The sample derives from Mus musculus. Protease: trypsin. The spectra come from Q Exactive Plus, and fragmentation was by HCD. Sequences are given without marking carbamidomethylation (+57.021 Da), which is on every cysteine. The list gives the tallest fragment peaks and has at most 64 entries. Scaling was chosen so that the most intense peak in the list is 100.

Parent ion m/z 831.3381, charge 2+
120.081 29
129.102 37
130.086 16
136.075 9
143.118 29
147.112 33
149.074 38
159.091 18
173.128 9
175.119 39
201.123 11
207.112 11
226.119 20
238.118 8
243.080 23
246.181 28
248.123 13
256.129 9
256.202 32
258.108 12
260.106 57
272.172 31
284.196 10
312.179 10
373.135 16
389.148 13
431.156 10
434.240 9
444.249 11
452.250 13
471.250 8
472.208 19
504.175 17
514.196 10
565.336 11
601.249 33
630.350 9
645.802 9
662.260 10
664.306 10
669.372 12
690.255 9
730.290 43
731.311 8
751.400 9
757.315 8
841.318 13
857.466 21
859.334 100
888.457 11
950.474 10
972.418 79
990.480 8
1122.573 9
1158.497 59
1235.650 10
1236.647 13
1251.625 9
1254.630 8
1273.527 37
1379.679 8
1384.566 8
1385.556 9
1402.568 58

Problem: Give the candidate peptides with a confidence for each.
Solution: MQEDWIEEECHR (prob. 0.99)

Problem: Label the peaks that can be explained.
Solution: 159.091 = imm W, 175.119 = y1, 243.080 = b2-NH3, 258.108 = internal QE, 260.106 = b2, 312.179 = y2, 373.135 = internal QED, 389.148 = b3, 431.156 = internal EDW, 472.208 = y3, 504.175 = b4, 601.249 = y4, 662.260 = a5, 690.255 = b5, 730.290 = y5, 841.318 = y6-H2O, 859.334 = y6, 972.418 = y7, 1158.497 = y8, 1273.527 = y9, 1384.566 = y10-H2O, 1402.568 = y10

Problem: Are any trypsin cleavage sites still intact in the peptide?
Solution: No, none.

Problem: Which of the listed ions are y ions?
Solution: y1, y2, y3, y4, y5, y6, y7, y8, y9 and y10.

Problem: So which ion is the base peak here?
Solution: At m/z 859.334 the ion is y6, which denotes the last 6 residues (EEECHR), charge 1+.